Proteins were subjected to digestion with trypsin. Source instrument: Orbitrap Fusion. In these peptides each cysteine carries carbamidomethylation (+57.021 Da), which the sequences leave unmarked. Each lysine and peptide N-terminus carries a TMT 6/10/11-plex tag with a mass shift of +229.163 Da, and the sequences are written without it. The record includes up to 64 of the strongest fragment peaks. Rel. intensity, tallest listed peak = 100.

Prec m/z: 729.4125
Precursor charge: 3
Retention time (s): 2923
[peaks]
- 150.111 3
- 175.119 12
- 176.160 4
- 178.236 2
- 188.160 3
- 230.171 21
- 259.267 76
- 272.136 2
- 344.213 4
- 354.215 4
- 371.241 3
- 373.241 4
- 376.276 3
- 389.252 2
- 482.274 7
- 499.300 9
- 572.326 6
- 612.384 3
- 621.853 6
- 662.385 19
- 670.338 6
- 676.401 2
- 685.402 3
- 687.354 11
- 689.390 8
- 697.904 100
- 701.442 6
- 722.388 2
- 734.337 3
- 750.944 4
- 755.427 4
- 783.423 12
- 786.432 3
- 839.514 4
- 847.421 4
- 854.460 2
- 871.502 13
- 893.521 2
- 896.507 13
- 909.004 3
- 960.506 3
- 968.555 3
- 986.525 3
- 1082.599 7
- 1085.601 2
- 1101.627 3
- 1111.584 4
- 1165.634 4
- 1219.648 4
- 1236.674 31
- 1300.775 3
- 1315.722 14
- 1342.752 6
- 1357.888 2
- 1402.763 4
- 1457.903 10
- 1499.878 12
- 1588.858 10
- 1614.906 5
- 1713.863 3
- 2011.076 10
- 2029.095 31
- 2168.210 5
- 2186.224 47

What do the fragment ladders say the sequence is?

The precursor ion at m/z 729.4125 carries charge 3+, so its neutral mass is 2185.216 Da.

The y ions, taken from the C-terminus, build up from water plus a proton (19.018):
y1 175.119: +156.101 = R
y3 371.241: +196.122 = a gap consistent with P + V
y4 499.300: +128.059 = Q
y6 685.402: +186.102 = a gap consistent with S + V
y8 871.502: +186.100 = a gap consistent with S + V
y9 986.525: +115.023 = D
y10 1085.601: +99.076 = V
y12 1499.878: +414.277 = a gap consistent with G + K(+229.16)
y13 1614.906: +115.028 = D
From: last y ion; to: whole peptide (MH+); difference: 571.32 = a gap (residues unknown)

Reading from the N-terminal end, the b series starts at a proton (1.007):
b1 344.213: +343.206 = N with the terminal +229.16
b3 572.326: +228.113 = a gap consistent with D + L/I, or E + V, or M + P
b4 687.354: +115.028 = D
b6 1101.627: +414.273 = a gap consistent with G + K(+229.16)
b8 1315.722: +214.095 = a gap consistent with D + V
b9 1402.763: +87.041 = S
b ion 1588.858: +186.095 = a gap consistent with W, or S + V

Between the cleavages of b 1402.763 and y 685.402, by the precursor mass: 99.07 = V
Between the cleavages of b 1588.858 and y 685.402, by the precursor mass: 87.03 = S
Between the cleavages of b 1588.858 and y 499.300, by the precursor mass: 99.07 = V

So far the sequence reads N[228.113 Da]D[414.273 Da]VDSVSVQ[196.122 Da]R, with masses in place of the unread parts.

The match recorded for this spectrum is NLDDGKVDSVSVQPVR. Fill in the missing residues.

LD accounts for the 228.113 gap (calc. 228.111).
GK(+229.16) accounts for the 414.273 gap (calc. 414.279).
PV accounts for the 196.122 gap (calc. 196.121).
The whole peptide comes to 2185.211 Da, against 2185.216 measured.

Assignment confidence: 0.99
Fragment ions: y1 = 175.12, cleaved tag = 230.17, b1 = 344.21, y3-17 = 354.22, y3 = 371.24, y4-17 = 482.27, y4 = 499.30, b3 = 572.33, y6 = 685.40, b4 = 687.35, y8 = 871.50, y9 = 986.53, y10 = 1085.60, b6 = 1101.63, b8 = 1315.72, b9 = 1402.76, y12 = 1499.88, b11 = 1588.86, y13 = 1614.91, prec = 2186.22
Apparently also in the isolation window: M(+15.99)NENIIPLNR (2+), giving y5 = 612.38, b4 = 734.34, y7 = 839.51, b5 = 847.42, b6 = 960.51, y8 = 968.56, y9 = 1082.60